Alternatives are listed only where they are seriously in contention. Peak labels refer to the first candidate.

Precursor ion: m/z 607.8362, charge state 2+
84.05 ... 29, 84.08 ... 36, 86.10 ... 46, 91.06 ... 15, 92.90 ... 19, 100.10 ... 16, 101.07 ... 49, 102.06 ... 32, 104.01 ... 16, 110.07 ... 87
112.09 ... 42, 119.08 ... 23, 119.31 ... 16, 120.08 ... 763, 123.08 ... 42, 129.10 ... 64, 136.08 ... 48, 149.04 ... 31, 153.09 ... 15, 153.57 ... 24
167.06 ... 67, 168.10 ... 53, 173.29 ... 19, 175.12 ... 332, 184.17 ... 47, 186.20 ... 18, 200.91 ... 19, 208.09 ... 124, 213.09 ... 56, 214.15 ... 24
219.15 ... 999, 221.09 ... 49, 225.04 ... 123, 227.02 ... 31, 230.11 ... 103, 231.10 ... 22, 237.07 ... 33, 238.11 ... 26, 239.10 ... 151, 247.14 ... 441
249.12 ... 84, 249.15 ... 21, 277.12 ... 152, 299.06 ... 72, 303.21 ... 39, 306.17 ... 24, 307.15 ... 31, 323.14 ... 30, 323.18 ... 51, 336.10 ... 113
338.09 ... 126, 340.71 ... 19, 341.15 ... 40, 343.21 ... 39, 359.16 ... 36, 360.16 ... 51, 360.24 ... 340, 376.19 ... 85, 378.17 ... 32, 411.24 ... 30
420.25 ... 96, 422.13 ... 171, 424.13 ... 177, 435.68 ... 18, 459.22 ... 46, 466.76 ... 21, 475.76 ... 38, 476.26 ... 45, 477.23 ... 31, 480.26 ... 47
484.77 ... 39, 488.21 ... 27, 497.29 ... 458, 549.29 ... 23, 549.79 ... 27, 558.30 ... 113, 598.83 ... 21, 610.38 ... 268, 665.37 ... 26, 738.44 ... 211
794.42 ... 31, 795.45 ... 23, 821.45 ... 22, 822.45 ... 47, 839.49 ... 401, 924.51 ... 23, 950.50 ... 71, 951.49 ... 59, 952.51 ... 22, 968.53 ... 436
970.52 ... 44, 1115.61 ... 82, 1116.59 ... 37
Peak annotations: 84.05 Imm-E-H2O, 84.08 Imm-K-NH3, 86.10 Imm-L/I, 101.07 Imm-Q, 102.06 Imm-E, 110.07 Imm-H, 112.09 Imm-R-NH3, 120.08 Imm-F, 175.12 y1+, 213.09 internal ET-H2O, 219.15 a2+, 230.11 internal TQ, 231.10 internal ET, 247.14 b2+, 249.12 internal FE-CO, 277.12 internal FE, 303.21 y2+, 323.18 internal HGK, 341.15 internal ETQ-H2O, 343.21 y3-NH3+, 359.16 internal ETQ, 360.16 internal FET-H2O, 360.24 y3+, 376.19 b3+, 378.17 internal FET, 411.24 y7-H2O++, 420.25 y7++, 459.22 b4-H2O+, 475.76 y8-H2O++, 476.26 y8-NH3++, 477.23 b4+, 480.26 y4-NH3+, 484.77 y8++, 497.29 y4+, 549.29 y9-H2O++, 549.79 y9-NH3++, 558.30 y9++, 598.83 precursor-H2O++, 610.38 y5+, 738.44 y6+, 822.45 y7-NH3+, 839.49 y7+, 951.49 y8-NH3+, 968.53 y8+, 1115.61 y9+
Best hit: VFETQIHGKR
Posterior probability: 99%
PTMs: none
Elemental formula: C54H87N17O15
Cleavages seen: 9 of 9
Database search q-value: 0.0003
Precursor neutral mass: 1213.658 Da

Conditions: Taxon: Nitrospira moscoviensis. Experimental condition: strain: M-1; genome: NZ_CP011801.1; material: cells; medium: NOB mineral salts medium with nitrite; setting: membrane bioreactor, steady state; extract: membrane protein fraction (DDM solubilised). Enzyme used for proteolysis: trypsin. MS instrument: Q Exactive.